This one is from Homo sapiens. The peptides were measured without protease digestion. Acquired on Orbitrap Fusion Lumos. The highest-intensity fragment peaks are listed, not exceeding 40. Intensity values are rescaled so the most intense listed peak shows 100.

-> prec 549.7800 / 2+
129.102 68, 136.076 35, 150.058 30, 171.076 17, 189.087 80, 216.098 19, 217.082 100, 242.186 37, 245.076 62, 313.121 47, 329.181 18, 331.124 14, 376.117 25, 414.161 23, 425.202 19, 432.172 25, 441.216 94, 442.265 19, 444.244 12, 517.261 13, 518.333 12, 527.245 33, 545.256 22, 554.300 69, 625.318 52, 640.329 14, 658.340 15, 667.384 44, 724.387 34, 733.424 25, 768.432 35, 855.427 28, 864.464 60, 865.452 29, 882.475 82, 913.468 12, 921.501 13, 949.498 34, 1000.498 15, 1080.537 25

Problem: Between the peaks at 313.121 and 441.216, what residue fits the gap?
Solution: Between the peaks lies a gap of 128.095, matching lysine (K), for which the residue mass is 128.095.

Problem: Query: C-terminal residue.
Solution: Methionine, written M.

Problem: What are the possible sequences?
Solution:
1) SENTLIKYM: near certain

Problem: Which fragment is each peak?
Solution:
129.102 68 n/a, 136.076 35 imm. Y, 150.058 30 y(1), 171.076 17 n/a, 189.087 80 a(2), 216.098 19 int NT, 217.082 100 b(2), 242.186 37 int IK, 245.076 62 n/a, 313.121 47 y(2), 329.181 18 int NTL, 331.124 14 b(3), 376.117 25 n/a, 414.161 23 b(4)-H2O, 425.202 19 n/a, 432.172 25 b(4), 441.216 94 y(3), 442.265 19 int NTLI, 444.244 12 n/a, 517.261 13 a(5), 518.333 12 int LIKY, 527.245 33 b(5)-H2O, 545.256 22 b(5), 554.300 69 y(4), 625.318 52 n/a, 640.329 14 b(6)-H2O, 658.340 15 b(6), 667.384 44 y(5), 724.387 34 n/a, 733.424 25 n/a, 768.432 35 y(6), 855.427 28 n/a, 864.464 60 y(7)-H2O, 865.452 29 y(7)-NH3, 882.475 82 y(7), 913.468 12 n/a, 921.501 13 a(8), 949.498 34 b(8), 1000.498 15 n/a, 1080.537 25 n/a
Probable co-eluting peptide: DEMVSLKDY, charge 2, m/z 550.25; its peaks: 245.076 is b(2); 376.117 is b(3); 425.202 is y(3); 625.318 is y(5); 724.387 is y(6); 855.427 is y(7)